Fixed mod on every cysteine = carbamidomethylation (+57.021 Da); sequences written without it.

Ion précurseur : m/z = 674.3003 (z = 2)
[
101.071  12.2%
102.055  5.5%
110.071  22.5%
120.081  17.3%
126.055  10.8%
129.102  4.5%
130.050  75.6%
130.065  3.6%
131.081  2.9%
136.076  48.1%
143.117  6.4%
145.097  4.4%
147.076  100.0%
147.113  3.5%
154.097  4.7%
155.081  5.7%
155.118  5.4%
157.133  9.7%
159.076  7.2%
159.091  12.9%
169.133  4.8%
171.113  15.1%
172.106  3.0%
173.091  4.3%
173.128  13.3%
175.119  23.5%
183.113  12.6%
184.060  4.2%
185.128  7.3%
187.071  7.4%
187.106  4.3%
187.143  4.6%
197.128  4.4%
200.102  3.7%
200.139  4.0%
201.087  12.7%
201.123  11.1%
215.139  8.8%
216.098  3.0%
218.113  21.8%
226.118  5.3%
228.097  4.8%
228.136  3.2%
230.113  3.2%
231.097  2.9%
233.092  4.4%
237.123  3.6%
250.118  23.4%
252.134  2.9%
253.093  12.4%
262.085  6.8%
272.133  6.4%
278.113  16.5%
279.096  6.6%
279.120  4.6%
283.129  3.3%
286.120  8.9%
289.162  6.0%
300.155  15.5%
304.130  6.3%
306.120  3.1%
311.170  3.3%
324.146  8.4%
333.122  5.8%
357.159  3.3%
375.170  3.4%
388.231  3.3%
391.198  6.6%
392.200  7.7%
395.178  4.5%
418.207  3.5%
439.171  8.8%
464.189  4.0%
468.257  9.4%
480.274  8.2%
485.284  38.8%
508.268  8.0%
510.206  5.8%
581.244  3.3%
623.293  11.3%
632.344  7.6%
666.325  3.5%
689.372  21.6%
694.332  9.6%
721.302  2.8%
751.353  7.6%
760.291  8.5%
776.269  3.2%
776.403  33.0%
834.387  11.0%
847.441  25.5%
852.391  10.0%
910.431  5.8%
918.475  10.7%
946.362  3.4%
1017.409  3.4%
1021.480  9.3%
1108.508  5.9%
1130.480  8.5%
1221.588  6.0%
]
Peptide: LAWHDAGTYDAQ
Estimated probability: 99%
Modified residues: none
Monoisotopic mass: 1346.5891 Da
Share of listed intensity explained: 41%
Fragment annotation: 147.076 y1; 130.050 y1-17; 136.076 imm Y; 110.071 imm H; 218.113 y2; 159.091 imm W; 201.087 y2-17; 101.071 imm Q; 623.293 b5; 834.387 b8-18; 852.391 b8; 157.133 a2; 694.332 b6; 439.171 int(WHD); 1130.480 b10; 480.274 a4; 508.268 b4; 751.353 b7; 185.128 b2; 510.206 int(AWHD); 200.102 y2-18; 230.113 int(AGT)

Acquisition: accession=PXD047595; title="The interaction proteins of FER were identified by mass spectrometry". Source organism: Arabidopsis thaliana. Immunoprecipitation-mass spectrometry was used to identify proteins interacting with the receptor-like kinase FERONIA in Arabidopsis, using FER-GFP transgenic plants. A control pull-down was compared with FER-GFP pull-downs at 0 h and 6 h. Protease used: trypsin. For these measurements the instrument was Q Exactive Plus and fragmentation was done by HCD.